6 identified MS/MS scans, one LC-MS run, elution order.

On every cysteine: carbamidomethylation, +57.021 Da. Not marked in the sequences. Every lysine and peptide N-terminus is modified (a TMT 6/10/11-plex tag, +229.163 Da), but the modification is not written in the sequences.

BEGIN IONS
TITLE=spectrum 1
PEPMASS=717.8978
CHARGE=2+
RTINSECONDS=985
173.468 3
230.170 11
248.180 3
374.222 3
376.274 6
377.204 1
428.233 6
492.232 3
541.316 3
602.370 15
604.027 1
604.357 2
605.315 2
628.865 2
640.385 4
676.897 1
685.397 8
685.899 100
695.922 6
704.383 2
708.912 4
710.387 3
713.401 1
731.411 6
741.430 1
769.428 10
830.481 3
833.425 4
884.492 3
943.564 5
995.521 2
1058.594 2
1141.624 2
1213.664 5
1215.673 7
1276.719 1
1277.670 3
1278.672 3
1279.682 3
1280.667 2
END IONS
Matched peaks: {"y1 +K": 376.274, "y3 +PE": 602.370, "y4 +E": 731.411, "y5 +V": 830.481, "y6 +L": 943.564, "y7 +D": 1058.594, "b1 +M[+15.9949]": 377.204, "b2 +D": 492.232, "b3 +L": 605.315, "b4 +V": 704.383, "b5 +E": 833.425, "y4-H2O": 713.401, "b2-CH4SO": 428.233, "b3-CH4SO": 541.316, "b4-CH4SO": 640.385, "b5-CH4SO": 769.428, "b7-CH4SO": 995.521, "prec-CH4SO++": 685.899, "tag ion": 230.170}
First choice: M[+15.9949]DLVEPEK, 0.99
Chemical formula: C57[13C]8H109N11[15N]2O20S

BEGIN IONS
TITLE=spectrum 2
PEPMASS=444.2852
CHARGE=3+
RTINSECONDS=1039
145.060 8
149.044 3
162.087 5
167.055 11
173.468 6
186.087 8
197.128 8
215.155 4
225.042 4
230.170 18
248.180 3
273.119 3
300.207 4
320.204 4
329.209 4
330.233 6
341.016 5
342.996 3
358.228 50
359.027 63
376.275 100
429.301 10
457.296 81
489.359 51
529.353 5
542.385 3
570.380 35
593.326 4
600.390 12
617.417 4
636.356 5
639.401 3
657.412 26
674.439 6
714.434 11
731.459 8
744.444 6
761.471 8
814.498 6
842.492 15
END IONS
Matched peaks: {"y1 +K": 376.275, "y2 +I": 489.359, "y3 +Q": 617.417, "y4 +G": 674.439, "y5 +S": 761.471, "b1 +Q": 358.228, "b2 +V": 457.296, "b3 +L": 570.380, "b4 +S": 657.412, "b5 +G": 714.434, "b6 +Q": 842.492, "y3-NH3": 600.390, "y4-NH3++": 329.209, "y5-NH3": 744.444, "b4-H2O": 639.401, "a1": 330.233, "a2": 429.301, "a3": 542.385, "a6": 814.498, "internal-SG": 145.060, "internal-GQ": 186.087, "internal-SGQ": 273.119, "tag ion": 230.170}
First choice: QVLSGQIK, 0.99
Chemical formula: C54[13C]8H109N13[15N]2O16

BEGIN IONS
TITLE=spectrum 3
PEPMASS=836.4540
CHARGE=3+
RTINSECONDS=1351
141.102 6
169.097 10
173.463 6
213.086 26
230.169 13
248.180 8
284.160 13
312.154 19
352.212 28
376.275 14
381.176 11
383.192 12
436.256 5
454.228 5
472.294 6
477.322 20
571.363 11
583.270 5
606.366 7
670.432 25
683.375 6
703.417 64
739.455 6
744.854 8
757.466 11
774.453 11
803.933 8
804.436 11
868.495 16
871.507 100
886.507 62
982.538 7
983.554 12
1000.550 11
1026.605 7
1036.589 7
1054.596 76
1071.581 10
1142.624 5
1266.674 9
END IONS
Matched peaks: {"y1 +K": 376.275, "y2 +T": 477.322, "y3 +E": 606.366, "y4 +P": 703.417, "y4++": 352.212, "y5 +A": 774.453, "y6 +P": 871.507, "y6++": 436.256, "y7 +E": 1000.550, "y8 +A": 1071.581, "y9 +A": 1142.624, "b2 +IE": 472.294, "b3 +V": 571.363, "b4 +V": 670.432, "b5 +S": 757.466, "b6 +E": 886.507, "b7 +P": 983.554, "b8 +A": 1054.596, "b10 +PD": 1266.674, "y7-H2O": 982.538, "b5-H2O": 739.455, "b6-H2O": 868.495, "b8-H2O": 1036.589, "a8": 1026.605, "internal-PA-CO": 141.102, "internal-PA": 169.097, "internal-PD": 213.086, "internal-PDV": 312.154, "internal-PAPD": 381.176, "internal-APDV": 383.192, "internal-PDVAA": 454.228, "internal-PDVAAE": 583.270, "tag ion": 230.169}
First choice: IEVVSEPAPDVAAEPAPETK, 0.99
Chemical formula: C106[13C]8H185N23[15N]2O37

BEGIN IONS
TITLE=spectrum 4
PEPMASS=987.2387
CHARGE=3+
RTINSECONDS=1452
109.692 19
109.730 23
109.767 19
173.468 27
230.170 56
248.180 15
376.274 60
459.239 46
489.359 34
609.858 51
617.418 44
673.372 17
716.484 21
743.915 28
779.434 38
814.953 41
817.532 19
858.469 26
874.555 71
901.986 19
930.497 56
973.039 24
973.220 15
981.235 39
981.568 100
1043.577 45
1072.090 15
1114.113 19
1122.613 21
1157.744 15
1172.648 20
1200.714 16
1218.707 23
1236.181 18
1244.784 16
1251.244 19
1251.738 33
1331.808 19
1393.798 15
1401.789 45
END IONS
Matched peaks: {"y1 +K": 376.274, "y2 +I": 489.359, "y3 +Q": 617.418, "y4 +V": 716.484, "y5 +T": 817.532, "y6 +G": 874.555, "y9 +GIL": 1157.744, "y10 +S": 1244.784, "y11 +S": 1331.808, "y20++": 1200.714, "y21++ +T": 1251.244, "b2 +ND": 459.239, "b4 +TL": 673.372, "b7 +TSK": 1218.707, "b7++": 609.858, "b10++ +PGN": 743.915, "b11++ +A": 779.434, "b12++ +A": 814.953, "b13++ +S": 858.469, "b14++ +S": 901.986, "b15++ +G": 930.497, "b17++ +IL": 1043.577, "b18++ +G": 1072.090, "b19++ +T": 1122.613, "b21++ +VQ": 1236.181, "prec-H2O+++": 981.235, "prec-NH3+++": 981.568, "tag ion": 230.170, "y21++ isotope": 1251.738}
First choice: NDTLTSKPGNAASSGILGTVQIK, 0.99
Chemical formula: C120[13C]12H226N31[15N]3O41

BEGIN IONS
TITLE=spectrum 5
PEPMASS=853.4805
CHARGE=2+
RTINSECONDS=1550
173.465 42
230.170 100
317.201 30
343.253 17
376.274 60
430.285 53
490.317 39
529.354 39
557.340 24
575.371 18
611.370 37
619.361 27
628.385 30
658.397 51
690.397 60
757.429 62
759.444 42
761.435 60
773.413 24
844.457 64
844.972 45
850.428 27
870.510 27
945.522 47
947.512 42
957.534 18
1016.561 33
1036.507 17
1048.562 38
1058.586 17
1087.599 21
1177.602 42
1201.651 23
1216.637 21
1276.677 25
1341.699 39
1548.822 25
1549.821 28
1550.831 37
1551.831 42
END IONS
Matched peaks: {"y1 +K": 376.274, "y2 +N": 490.317, "y3 +E": 619.361, "y4 +A": 690.397, "y5 +A": 761.435, "y6 +W": 947.512, "y7 +T": 1048.562, "y8 +E": 1177.602, "y9 +V": 1276.677, "b1 +S": 317.201, "b2 +L": 430.285, "b3 +V": 529.354, "b4 +E": 658.397, "b5 +T": 759.444, "b6 +W": 945.522, "b7 +A": 1016.561, "b8 +A": 1087.599, "b9 +E": 1216.637, "prec-NH3++": 844.972, "tag ion": 230.170}
First choice: SLVETWAAENK, 0.99
Chemical formula: C71[13C]8H126N16[15N]2O23

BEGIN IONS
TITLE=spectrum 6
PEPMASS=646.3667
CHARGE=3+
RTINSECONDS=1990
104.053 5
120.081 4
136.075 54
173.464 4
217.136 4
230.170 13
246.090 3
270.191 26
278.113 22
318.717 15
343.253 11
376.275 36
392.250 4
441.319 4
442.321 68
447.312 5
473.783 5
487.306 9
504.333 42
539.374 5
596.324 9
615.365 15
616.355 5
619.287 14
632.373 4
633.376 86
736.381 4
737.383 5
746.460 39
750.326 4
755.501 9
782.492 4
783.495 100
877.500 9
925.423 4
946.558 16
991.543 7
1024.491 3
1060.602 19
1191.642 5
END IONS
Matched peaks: {"y1 +K": 376.275, "y2 +Q": 504.333, "y3 +E": 633.376, "y4 +I": 746.460, "y5 +M": 877.500, "y6 +N": 991.543, "b1 +I": 343.253, "b2 +V": 442.321, "b3 +P": 539.374, "b5 +PF": 783.495, "b6 +Y": 946.558, "b7 +N": 1060.602, "b8 +M": 1191.642, "y2-NH3": 487.306, "y3-H2O": 615.365, "y3-NH3": 616.355, "a5": 755.501, "internal-NM": 246.090, "internal-YN": 278.113, "internal-PPFYN": 619.287, "internal-PPFYNM": 750.326, "imm. M": 104.053, "imm. F": 120.081, "imm. Y": 136.075, "tag ion": 230.170}
First choice: IVPPFYNMIEQK, 0.99
Chemical formula: C86[13C]8H147N17[15N]2O22S

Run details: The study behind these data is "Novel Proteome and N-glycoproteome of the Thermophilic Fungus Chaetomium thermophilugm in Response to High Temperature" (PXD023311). Taxon: Thermochaetoides thermophila. Conditions of this sample: strain: CGMCC 3.17990; material: mycelium; medium: CCM medium; time: 3 days growth; temperature: 30, 50 and 55 °C mixed in one TMT set; fraction: 3. Enzyme used for proteolysis: trypsin. Spectra were recorded on Q Exactive Plus using HCD fragmentation.